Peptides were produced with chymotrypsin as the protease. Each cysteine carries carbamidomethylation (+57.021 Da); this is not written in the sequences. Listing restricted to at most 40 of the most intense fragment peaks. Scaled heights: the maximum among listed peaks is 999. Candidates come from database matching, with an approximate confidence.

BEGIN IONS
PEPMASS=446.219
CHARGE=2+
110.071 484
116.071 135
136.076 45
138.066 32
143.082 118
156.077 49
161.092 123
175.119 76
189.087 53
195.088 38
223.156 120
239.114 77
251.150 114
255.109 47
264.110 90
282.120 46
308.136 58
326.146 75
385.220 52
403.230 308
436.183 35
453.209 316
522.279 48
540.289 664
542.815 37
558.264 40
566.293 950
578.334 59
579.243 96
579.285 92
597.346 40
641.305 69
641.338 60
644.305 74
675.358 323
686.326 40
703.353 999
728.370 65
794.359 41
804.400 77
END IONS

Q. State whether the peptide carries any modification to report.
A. Modifications to report: none.

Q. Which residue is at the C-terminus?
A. That is tyrosine (Y).

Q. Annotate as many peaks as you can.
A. immonium H (110.071) | immonium Y (136.076) | a2 (161.092) | b2 (189.087) | internal HL-CO (223.156) | internal TH (239.114) | internal HL (251.150) | b3-H2O (308.136) | b3 (326.146) | internal LDR (385.220) | y3-NH3 (436.183) | y3 (453.209) | internal HLDR (522.279) | y4 (566.293) | y5-NH3 (686.326) | y5 (703.353) | y6 (804.400)

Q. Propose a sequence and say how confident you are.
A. STHLDRY (almost certain)

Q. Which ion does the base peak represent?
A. m/z 703.353 is identified as y5, representing the last 5 residues (HLDRY), charge 1+.

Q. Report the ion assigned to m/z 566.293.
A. m/z 566.293 is due to y4, that is, the last 4 residues (LDRY), charge 1+.

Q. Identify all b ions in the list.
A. b2 and b3.

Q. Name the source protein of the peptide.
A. Vitellogenin-6 (vit-6, P18948), residues 16 to 22.